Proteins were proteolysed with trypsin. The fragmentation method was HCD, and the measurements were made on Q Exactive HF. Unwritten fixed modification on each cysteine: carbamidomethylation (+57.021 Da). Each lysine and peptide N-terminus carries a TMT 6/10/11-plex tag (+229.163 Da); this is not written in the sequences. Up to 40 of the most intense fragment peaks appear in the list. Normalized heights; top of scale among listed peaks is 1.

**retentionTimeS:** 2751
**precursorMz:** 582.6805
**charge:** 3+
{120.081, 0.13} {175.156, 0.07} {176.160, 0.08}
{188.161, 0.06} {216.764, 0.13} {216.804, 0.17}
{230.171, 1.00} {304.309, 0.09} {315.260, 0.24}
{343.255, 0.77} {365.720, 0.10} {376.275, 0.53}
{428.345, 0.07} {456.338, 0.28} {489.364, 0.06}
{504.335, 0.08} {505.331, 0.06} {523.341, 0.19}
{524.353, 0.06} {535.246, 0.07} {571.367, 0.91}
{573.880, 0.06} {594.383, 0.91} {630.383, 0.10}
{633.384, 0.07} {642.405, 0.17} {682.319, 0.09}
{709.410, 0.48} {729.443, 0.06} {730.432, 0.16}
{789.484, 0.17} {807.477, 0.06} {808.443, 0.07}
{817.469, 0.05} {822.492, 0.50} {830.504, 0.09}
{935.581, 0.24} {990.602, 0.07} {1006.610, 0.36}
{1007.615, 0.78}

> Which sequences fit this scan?
IWTVTVSPEQK (secure, 99%)

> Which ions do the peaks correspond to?
y1 at 376.28, y2 at 504.34, y3 at 633.38, y4 at 730.43, y4(2+) at 365.72, y5 at 817.47, b1 at 343.26, b3 at 630.38, b4 at 729.44, b5 at 830.50, a1 at 315.26, intact tag at 230.17